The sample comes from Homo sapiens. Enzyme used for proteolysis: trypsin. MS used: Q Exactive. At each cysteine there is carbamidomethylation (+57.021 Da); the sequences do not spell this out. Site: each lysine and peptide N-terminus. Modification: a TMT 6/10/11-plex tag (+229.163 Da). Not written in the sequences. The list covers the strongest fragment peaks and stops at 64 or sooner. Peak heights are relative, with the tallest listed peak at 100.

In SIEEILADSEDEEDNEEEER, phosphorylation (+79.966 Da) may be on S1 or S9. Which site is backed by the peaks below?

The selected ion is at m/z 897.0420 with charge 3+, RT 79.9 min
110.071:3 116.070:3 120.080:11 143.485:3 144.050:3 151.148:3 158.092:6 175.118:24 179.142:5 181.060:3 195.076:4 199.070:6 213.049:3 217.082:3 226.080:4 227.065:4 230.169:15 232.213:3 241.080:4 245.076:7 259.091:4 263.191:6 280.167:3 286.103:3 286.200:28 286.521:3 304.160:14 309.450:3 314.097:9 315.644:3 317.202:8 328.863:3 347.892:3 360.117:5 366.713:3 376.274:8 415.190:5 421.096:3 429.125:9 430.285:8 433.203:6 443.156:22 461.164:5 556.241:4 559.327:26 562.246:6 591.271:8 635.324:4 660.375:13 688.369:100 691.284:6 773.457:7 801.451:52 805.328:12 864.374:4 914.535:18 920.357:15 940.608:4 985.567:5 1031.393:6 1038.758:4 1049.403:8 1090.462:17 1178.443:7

The answer is S9, corresponding to SIEEILADS(+79.97)EDEEDNEEEER. For b3 at 559.327, b4 at 688.369 and b5 at 801.451, S9 gives a match and placement on S1 gives none.

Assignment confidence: firm
Ions assigned:
158.092: y1-17
175.118: y1
217.082: int(ED-28)
227.065: int(ED-18)
230.169: tag ion
241.080: int(EE-18)
245.076: int(ED)
259.091: int(EE)
304.160: y2
317.202: b1
415.190: y3-18
430.285: b2
433.203: y3
559.327: b3
562.246: y4
660.375: a4
688.369: b4
691.284: y5
773.457: a5
801.451: b5
805.328: y6
864.374: p-98^3
914.535: b6
920.357: y7
985.567: b7
1031.393: y8-18
1049.403: y8
1178.443: y9